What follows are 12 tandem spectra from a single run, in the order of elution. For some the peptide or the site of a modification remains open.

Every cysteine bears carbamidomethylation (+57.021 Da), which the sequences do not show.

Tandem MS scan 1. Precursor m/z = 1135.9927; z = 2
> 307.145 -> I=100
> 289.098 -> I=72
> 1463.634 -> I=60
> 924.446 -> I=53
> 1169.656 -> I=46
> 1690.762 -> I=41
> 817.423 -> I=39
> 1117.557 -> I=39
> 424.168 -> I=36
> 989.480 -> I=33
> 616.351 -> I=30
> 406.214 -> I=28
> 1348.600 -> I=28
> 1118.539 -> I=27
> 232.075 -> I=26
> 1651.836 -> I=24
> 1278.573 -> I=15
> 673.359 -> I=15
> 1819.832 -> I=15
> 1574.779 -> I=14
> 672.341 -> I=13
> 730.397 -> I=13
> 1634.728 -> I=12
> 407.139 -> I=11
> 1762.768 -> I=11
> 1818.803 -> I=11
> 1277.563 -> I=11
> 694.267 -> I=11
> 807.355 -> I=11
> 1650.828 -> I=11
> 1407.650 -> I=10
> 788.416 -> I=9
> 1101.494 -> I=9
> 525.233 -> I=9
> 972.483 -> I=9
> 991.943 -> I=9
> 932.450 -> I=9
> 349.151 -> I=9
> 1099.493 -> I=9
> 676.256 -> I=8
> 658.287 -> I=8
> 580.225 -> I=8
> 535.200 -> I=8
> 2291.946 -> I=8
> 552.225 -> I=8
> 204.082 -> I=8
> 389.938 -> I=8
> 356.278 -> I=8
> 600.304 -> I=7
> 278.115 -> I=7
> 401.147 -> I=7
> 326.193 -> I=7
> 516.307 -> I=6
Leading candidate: CAGYGAGGIDACQGDSGGPLVCK isolated at M+1, very high
Formula: C91H144N28O34S3
Monoisotopic mass: 2268.9562 Da
Explained intensity: 56%
Assigned peaks: 307.145 = y(2), 289.098 = b(3), 1463.634 = y(14), 1690.762 = y(17), 817.423 = y(8), 989.480 = y(10), 616.351 = y(5), 406.214 = y(3), 1348.600 = y(13), 232.075 = b(2), 1278.573 = y(12) 13C, 730.397 = y(7), 1818.803 = y(19), 1277.563 = y(12), 694.267 = b(8), 807.355 = b(9), 932.450 = y(9), 349.151 = int. AGYG, 676.256 = b(8)-H2O, 580.225 = b(6), 552.225 = a(6), 204.082 = a(2), 278.115 = int. GYG

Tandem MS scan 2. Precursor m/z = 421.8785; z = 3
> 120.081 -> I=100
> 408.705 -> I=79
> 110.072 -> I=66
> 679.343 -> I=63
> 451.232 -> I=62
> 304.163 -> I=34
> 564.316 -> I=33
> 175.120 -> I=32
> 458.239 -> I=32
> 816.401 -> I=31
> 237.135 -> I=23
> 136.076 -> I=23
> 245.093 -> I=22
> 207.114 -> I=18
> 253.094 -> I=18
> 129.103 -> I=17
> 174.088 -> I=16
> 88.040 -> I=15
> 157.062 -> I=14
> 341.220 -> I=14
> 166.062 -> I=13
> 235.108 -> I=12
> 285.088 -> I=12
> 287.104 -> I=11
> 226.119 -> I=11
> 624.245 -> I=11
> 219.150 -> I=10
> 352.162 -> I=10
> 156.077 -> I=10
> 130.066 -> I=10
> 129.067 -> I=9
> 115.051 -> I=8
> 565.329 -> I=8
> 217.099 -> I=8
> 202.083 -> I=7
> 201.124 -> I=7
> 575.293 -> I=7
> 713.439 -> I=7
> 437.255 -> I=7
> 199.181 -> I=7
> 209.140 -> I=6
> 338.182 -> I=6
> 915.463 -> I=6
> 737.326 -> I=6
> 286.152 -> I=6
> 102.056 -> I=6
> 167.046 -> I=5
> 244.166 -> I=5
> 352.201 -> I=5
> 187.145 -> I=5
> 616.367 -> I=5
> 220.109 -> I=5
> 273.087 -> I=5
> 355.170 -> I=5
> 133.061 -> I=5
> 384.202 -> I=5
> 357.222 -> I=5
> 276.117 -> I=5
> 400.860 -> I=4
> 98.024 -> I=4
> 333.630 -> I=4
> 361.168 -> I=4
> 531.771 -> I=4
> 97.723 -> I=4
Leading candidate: NSFVHDIFER, moderate
Assigned peaks: 120.081 = immonium F, 408.705 = y(6)^2, 110.072 = immonium H, 679.343 = y(5), 451.232 = y(3), 304.163 = y(2), 564.316 = y(4), 175.120 = y(1), 458.239 = y(7)^2, 816.401 = y(6), 237.135 = int. VH, 207.114 = int. SF-CO, 253.094 = int. HD, 174.088 = a(2), 88.040 = immonium D, 235.108 = int. SF, 226.119 = y(3)^2, 352.162 = int. VHD, 217.099 = int. SF-H2O, 202.083 = b(2), 575.293 = y(9)^2, 209.140 = int. VH-CO, 286.152 = y(2)-H2O, 102.056 = immonium E, 384.202 = int. FVH, 531.771 = y(8)^2

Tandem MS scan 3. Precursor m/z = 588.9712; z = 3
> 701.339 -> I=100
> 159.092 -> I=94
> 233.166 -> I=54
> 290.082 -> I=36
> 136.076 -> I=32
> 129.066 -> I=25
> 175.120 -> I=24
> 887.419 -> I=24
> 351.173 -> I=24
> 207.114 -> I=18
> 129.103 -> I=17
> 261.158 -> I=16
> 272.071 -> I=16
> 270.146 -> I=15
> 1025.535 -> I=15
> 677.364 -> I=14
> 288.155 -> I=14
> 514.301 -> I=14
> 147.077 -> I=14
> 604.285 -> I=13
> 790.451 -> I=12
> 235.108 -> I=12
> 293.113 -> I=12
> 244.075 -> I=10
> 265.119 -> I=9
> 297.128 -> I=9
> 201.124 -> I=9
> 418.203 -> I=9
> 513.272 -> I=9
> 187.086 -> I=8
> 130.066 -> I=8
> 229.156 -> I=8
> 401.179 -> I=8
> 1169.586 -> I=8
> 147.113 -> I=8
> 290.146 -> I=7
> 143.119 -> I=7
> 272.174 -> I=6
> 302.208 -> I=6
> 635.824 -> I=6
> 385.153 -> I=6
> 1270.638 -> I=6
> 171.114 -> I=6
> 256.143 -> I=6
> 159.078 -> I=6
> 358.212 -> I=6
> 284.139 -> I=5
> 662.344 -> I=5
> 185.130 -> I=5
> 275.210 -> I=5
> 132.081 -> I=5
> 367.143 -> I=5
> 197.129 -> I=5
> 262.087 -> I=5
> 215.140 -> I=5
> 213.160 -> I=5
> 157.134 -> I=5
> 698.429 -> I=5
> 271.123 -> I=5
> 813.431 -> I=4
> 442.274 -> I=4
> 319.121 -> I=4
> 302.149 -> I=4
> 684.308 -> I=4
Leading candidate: FIAYTGSPDDFYIKK, high
Formula: C85H121N17O24
Monoisotopic mass: 1763.8770 Da
Mass error: +8.3 ppm
Explained intensity: 21%
Assigned peaks: 233.166 = a(2), 136.076 = immonium Y, 129.103 = y(1)-H2O, 261.158 = b(2), 1025.535 = y(8), 513.272 = y(8)^2, 1169.586 = y(10), 147.113 = y(1), 635.824 = y(11)^2, 1270.638 = y(11), 275.210 = y(2), 698.429 = y(5)

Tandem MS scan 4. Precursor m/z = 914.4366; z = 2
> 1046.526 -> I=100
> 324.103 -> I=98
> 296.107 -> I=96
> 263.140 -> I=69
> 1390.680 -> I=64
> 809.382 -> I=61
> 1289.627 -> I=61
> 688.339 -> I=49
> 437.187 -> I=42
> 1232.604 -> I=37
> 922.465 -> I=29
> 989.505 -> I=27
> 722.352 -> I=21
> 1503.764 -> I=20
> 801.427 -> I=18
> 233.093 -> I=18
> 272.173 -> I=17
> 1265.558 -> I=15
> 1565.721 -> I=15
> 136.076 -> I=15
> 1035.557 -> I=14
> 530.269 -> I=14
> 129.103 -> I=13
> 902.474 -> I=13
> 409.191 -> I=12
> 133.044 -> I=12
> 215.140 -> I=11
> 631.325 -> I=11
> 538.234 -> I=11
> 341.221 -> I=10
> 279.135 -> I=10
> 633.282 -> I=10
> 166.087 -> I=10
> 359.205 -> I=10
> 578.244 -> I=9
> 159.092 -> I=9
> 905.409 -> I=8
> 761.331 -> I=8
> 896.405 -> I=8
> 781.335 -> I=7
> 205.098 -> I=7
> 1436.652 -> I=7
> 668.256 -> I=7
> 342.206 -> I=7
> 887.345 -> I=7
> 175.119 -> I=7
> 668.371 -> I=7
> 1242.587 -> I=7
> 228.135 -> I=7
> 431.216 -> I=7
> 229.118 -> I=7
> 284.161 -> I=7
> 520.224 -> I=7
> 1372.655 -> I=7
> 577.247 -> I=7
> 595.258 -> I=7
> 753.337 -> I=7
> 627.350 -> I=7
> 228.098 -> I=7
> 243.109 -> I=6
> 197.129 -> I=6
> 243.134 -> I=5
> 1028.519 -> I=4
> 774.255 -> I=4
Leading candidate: CYITGWGSTIGTGNSPR isolated at M+1, very high
Formula: C78H119N23O26S
Monoisotopic mass: 1825.8417 Da
Explained intensity: 66%
Assigned peaks: 1046.526 = y(11), 324.103 = b(2), 296.107 = a(2), 1390.680 = y(14), 1289.627 = y(13), 688.339 = y(7), 437.187 = b(3), 1232.604 = y(12), 989.505 = y(10), 1503.764 = y(15), 801.427 = y(8), 272.173 = y(2), 136.076 = immonium Y, 530.269 = y(5), 902.474 = y(9), 409.191 = a(3), 133.044 = a(1), 215.140 = int. IT, 631.325 = y(6), 538.234 = b(4), 359.205 = y(3), 159.092 = immonium W, 905.409 = prec-NH3^2, 781.335 = b(6), 175.119 = y(1), 520.224 = b(4)-H2O, 1372.655 = y(14)-H2O, 577.247 = b(5)-H2O, 595.258 = b(5), 753.337 = a(6), 197.129 = int. IT-H2O, 1028.519 = y(11)-H2O

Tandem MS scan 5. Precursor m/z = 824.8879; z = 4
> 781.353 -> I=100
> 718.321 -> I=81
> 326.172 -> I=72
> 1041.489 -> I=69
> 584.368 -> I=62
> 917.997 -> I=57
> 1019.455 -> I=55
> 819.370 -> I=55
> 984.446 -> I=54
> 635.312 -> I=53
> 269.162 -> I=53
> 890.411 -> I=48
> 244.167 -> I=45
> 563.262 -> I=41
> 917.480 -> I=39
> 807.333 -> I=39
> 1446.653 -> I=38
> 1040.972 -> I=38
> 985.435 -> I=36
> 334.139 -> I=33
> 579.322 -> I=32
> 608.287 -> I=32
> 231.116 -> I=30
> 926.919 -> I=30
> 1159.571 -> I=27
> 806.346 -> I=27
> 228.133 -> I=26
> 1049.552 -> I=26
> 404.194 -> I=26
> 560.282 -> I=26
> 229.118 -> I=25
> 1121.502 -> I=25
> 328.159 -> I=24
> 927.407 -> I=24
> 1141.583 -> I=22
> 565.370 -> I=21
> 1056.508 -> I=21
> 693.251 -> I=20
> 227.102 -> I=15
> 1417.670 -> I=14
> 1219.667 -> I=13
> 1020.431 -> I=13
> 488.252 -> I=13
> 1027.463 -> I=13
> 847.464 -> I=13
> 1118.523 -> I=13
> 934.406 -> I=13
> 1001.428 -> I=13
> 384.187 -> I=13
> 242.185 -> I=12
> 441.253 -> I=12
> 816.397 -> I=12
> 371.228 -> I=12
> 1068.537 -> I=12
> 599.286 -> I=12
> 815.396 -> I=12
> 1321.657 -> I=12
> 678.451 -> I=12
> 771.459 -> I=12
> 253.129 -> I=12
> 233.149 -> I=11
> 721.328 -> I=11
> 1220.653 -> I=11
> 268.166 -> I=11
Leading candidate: DLFASHNTGINFEKYDDIPVEATGQECPK isolated at M+1, moderate; alternatively DLFASHNTGIN(deam)FEKYDDIPVEATGQECPK, very low
Assigned peaks, assuming the first: 718.321 = y(6), 326.172 = int. DIP, 1019.455 = y(9), 819.370 = y(7), 984.446 = b(17)^2, 890.411 = y(8), 244.167 = y(2), 1446.653 = b(13), 1040.972 = b(18)^2, 608.287 = y(11)^2, 926.919 = b(16)^2, 404.194 = y(3), 229.118 = b(2), 1056.508 = b(10), 1118.523 = y(10), 1001.428 = y(9)-H2O, 599.286 = y(11)-H2O^2

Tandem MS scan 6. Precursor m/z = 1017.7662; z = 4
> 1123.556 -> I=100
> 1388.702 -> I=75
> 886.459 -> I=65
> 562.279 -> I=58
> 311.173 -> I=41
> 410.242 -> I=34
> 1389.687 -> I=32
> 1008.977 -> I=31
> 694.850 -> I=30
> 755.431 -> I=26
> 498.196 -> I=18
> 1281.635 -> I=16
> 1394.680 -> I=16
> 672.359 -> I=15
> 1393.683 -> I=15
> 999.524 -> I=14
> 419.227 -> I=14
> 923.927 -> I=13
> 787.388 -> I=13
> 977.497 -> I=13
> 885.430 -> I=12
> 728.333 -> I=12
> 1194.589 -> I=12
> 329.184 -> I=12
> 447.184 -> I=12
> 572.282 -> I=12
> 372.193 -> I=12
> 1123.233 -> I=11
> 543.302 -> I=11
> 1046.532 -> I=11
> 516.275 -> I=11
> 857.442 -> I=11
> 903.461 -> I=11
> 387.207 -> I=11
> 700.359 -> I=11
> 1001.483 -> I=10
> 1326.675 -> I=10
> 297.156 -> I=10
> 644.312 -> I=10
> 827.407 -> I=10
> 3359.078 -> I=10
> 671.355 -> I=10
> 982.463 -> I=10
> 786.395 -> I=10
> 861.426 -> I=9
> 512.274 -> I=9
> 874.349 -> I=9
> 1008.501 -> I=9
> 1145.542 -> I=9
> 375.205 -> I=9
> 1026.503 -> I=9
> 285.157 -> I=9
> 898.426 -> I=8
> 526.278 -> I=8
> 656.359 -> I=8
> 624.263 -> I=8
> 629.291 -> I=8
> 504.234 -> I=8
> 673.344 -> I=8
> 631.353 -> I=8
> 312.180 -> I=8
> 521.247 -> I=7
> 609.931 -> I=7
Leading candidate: NLTVANSPYTINQDDANTIINKAEALSAPQAVSDDVHR isolated at M+2, moderate; alternatively NLTVANSPYTIN(deam)QDDANTIINKAEALSAPQAVSDDVHR isolated at M+1, very low
Assigned peaks, assuming the first: 1123.556 = y(10), 562.279 = y(10)^2, 311.173 = b(3)-H2O, 410.242 = b(4)-H2O, 1389.687 = y(26)^2, 1281.635 = y(12), 728.333 = y(6), 1194.589 = y(11), 329.184 = b(3), 700.359 = b(7), 297.156 = int. APQ, 827.407 = y(7), 1008.501 = y(9)-H2O, 1026.503 = y(9), 285.157 = int. VAN, 898.426 = y(8), 526.278 = y(4), 624.263 = y(5)-NH3, 312.180 = y(2)

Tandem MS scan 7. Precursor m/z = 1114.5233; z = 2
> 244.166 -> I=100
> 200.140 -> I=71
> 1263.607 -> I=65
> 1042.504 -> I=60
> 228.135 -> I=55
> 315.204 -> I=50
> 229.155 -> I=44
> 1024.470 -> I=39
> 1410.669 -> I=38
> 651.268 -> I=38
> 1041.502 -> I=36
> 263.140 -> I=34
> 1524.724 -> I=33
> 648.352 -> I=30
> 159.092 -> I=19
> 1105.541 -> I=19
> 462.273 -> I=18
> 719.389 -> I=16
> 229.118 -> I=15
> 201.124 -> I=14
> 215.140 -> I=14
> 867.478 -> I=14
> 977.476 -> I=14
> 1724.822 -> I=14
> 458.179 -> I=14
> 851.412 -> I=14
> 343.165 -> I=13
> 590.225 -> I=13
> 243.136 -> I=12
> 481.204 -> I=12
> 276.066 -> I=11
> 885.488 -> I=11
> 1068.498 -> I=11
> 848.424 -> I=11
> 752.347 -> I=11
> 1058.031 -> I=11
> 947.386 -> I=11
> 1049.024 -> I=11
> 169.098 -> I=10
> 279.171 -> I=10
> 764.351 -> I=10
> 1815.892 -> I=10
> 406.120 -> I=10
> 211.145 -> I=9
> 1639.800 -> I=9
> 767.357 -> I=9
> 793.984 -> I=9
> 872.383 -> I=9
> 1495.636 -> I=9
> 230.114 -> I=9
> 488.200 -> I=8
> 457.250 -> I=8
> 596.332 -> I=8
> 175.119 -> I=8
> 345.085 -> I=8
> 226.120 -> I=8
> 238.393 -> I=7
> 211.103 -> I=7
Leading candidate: NIDCSLNFGTQEEAWFAPK isolated at M+1, very high
Formula: C99H143N25O32S
Monoisotopic mass: 2226.0052 Da
Explained intensity: 55%
Assigned peaks: 244.166 = y(2), 200.140 = a(2), 1263.607 = y(11), 228.135 = b(2), 315.204 = y(3), 1410.669 = y(12), 1524.724 = y(13), 648.352 = y(5), 159.092 = immonium W, 1105.541 = y(9), 462.273 = y(4), 719.389 = y(6), 229.118 = int. ID, 201.124 = int. SL, 977.476 = y(8), 1724.822 = y(15), 343.165 = b(3), 590.225 = b(5), 276.066 = int. DC, 848.424 = y(7), 947.386 = b(8)-NH3, 169.098 = int. AP, 230.114 = int. TQ, 488.200 = int. TQEE

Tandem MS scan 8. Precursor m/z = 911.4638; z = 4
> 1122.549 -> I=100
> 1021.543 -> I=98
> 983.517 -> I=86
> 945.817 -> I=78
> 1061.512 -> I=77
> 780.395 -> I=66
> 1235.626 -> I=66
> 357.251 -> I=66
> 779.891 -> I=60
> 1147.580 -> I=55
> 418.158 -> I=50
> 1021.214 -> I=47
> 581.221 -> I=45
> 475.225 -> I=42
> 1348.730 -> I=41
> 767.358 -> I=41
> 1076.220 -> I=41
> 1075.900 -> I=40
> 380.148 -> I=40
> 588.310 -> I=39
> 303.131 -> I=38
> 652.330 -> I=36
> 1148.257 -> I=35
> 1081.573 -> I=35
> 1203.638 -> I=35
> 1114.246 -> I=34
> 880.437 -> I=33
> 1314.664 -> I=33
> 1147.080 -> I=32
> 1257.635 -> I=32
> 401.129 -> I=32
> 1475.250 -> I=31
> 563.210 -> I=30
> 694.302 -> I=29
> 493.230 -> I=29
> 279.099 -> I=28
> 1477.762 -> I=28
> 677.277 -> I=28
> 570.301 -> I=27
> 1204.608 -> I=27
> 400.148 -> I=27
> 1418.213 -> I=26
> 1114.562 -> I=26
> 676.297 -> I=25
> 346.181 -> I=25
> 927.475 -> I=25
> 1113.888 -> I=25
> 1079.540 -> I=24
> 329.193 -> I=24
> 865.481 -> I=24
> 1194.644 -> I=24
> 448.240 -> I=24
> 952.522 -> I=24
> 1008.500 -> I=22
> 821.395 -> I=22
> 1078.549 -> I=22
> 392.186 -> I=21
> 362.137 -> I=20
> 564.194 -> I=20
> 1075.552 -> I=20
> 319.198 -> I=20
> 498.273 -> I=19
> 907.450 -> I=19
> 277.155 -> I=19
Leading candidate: SNTDYIIGADSVLHESEDLFQLIESHENKPLK isolated at M+1, high
Formula: C160H249N41O56
Monoisotopic mass: 3640.7897 Da
Explained intensity: 47%
Assigned peaks: 1021.543 = y(27)^3 13C, 983.517 = y(26)^3, 945.817 = y(25)^3, 357.251 = y(3), 1147.580 = y(30)^3, 418.158 = b(4), 1021.214 = y(27)^3, 581.221 = b(5), 380.148 = int. TDY, 303.131 = b(3), 1081.573 = y(9), 1203.638 = y(20)^2, 1147.080 = y(19)^2, 401.129 = b(4)-NH3, 563.210 = b(5)-H2O, 694.302 = b(6), 493.230 = int. TDYI, 677.277 = b(6)-NH3, 400.148 = b(4)-H2O, 1418.213 = y(25)^2, 676.297 = b(6)-H2O, 1113.888 = y(29)^3, 865.481 = y(7), 1194.644 = y(10), 952.522 = y(8), 1078.549 = y(18)^2, 362.137 = int. TDY-H2O, 564.194 = b(5)-NH3, 1075.552 = y(28)^3

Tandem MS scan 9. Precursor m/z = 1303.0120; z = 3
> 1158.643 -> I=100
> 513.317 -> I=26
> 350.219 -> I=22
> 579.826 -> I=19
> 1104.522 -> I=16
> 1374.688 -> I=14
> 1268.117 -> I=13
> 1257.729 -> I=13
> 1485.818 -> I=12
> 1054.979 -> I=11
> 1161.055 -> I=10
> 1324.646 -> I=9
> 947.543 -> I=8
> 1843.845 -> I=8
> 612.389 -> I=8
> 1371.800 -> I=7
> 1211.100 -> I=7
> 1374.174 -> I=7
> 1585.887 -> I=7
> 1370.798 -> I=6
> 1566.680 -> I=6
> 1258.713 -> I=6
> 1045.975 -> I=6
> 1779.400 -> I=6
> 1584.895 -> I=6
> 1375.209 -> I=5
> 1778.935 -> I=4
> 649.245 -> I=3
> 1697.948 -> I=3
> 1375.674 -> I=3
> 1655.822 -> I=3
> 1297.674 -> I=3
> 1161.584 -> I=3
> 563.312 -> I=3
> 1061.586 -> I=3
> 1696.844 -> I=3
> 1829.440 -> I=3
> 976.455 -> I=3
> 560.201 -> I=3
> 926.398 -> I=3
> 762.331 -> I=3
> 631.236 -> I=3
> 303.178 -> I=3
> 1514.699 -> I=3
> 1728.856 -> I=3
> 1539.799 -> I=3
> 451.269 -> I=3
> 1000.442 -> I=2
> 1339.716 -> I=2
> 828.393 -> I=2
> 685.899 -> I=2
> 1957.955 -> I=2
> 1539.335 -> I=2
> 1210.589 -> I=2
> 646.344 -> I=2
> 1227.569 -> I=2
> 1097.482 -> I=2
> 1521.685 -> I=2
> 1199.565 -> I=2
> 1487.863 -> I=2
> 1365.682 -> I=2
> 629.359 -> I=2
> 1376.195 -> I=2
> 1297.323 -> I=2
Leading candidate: IHVTFDDGDNISHDLGDVSAVIVDLVPNPTHVPIGAR isolated at M+2, very high
Formula: C172H270N48O56
Monoisotopic mass: 3903.9755 Da
Explained intensity: 81%
Assigned peaks: 1158.643 = y(11), 513.317 = y(5), 350.219 = b(3), 579.826 = y(11)^2, 1104.522 = b(21)^2, 1374.688 = b(26)^2 13C, 1268.117 = b(24)^2, 1257.729 = y(12), 1485.818 = y(14), 1054.979 = b(20)^2, 1161.055 = b(22)^2, 1324.646 = b(25)^2, 947.543 = y(9), 612.389 = y(6), 1371.800 = y(13) 13C, 1211.100 = b(23)^2 13C, 1374.174 = b(26)^2, 1585.887 = y(15) 13C, 1370.798 = y(13), 1566.680 = b(14), 1045.975 = b(20)-H2O^2, 1584.895 = y(15), 1697.948 = y(16), 1061.586 = y(10), 1696.844 = b(32)^2, 926.398 = b(17)^2, 303.178 = y(3), 451.269 = b(4), 1000.442 = b(9), 1339.716 = y(26)^2, 828.393 = b(7), 685.899 = y(13)^2, 1210.589 = b(23)^2, 1227.569 = b(11), 1199.565 = a(11), 1365.682 = b(26)-NH3^2, 629.359 = y(12)^2

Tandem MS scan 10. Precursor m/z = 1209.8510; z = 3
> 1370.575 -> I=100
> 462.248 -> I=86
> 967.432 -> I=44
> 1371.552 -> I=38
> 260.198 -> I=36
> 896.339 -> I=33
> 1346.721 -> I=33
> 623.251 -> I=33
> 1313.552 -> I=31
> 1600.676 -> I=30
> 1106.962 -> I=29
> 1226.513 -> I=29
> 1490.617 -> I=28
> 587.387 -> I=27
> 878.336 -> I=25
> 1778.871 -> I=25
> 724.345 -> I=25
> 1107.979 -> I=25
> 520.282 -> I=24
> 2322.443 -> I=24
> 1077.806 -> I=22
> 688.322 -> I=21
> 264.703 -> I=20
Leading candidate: ECSFENFLGQTTPLCGWTQGSGSDDQFDWTR isolated at M+1, very low; alternatively ECSFENFLGQ(deam)TTPLCGWTQGSGSDDQFDWTR, very low; alternatively ECSFEN(deam)FLGQTTPLCGWTQGSGSDDQFDWTR, very low; alternatively ECSFENFLGQTTPLCGWTQ(deam)GSGSDDQFDWTR, very low
Assigned peaks, assuming the first: 1370.575 = y(12), 462.248 = y(3), 967.432 = y(7), 1313.552 = b(11), 1226.513 = y(10), 724.345 = y(5)

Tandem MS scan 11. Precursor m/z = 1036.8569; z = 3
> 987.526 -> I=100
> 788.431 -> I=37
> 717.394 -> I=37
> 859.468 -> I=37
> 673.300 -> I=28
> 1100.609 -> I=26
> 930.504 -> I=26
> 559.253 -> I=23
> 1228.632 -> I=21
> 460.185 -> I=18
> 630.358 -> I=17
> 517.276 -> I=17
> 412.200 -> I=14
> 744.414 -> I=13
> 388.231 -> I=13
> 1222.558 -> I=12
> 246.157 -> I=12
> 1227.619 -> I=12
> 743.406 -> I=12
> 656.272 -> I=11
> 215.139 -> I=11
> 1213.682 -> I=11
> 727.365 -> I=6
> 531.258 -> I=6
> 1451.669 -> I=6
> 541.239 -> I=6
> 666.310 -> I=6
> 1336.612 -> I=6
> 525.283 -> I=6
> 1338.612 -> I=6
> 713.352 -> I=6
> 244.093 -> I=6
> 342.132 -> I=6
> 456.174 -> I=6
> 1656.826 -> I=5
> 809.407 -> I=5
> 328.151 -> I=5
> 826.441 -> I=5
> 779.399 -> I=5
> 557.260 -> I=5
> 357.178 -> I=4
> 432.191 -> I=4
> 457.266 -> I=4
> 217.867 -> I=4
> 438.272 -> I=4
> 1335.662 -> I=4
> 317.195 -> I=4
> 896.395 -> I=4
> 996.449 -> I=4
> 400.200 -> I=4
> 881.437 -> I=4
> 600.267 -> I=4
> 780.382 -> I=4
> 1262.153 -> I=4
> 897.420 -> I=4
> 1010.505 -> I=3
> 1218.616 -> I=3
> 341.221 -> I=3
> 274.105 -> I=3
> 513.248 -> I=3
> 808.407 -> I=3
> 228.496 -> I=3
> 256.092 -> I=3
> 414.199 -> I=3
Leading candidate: GSEWVNPEDPNIIAENELLGAAASIEAAAR isolated at M+1, high; alternatively GSEWVNPEDPNIIAEN(deam)ELLGAAASIEAAAR, very low
Formula: C134H211N37O48
Monoisotopic mass: 3106.5207 Da
Explained intensity: 70%
Assigned peaks, assuming the first: 987.526 = y(11), 788.431 = y(8), 717.394 = y(7), 859.468 = y(9), 673.300 = b(6), 1100.609 = y(12), 930.504 = y(10), 559.253 = b(5), 460.185 = b(4), 630.358 = y(6), 517.276 = y(5), 388.231 = y(4), 246.157 = y(2), 656.272 = b(6)-NH3, 1213.682 = y(13), 531.258 = a(5), 1451.669 = b(13), 541.239 = b(5)-H2O, 666.310 = int. PEDPNI, 1338.612 = b(12), 244.093 = int. EN, 342.132 = int. PED, 456.174 = int. NPED, 357.178 = int. NEL, 432.191 = a(4), 438.272 = int. PNII, 317.195 = y(3), 400.200 = int. WVN, 341.221 = int. NII, 274.105 = b(3), 256.092 = b(3)-H2O

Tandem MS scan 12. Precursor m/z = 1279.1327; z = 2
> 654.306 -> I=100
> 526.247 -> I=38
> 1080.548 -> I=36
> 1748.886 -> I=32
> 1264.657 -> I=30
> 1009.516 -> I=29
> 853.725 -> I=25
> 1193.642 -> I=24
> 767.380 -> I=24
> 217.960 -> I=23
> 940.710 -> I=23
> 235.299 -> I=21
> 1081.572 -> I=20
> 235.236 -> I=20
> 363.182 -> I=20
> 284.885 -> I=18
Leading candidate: AEEYTDVNELQALAELLGAYGMR isolated at M+1, high
Formula: C111H174N28O39S
Monoisotopic mass: 2555.2214 Da
Explained intensity: 69%
Assigned peaks: 654.306 = y(6), 526.247 = y(4), 1080.548 = y(10), 1748.886 = y(16), 1264.657 = y(12), 1009.516 = y(9), 1193.642 = y(11), 767.380 = y(7), 363.182 = y(3)

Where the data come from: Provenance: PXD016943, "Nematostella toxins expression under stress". Sample organism: Nematostella vectensis. Conditions of this sample: material: whole polyps (3 females pooled); strain: North Carolina population; treatment: control (20 °C, normal conditions). The proteins were cleaved with trypsin. Recorded with HCD fragmentation (instrument: Q Exactive).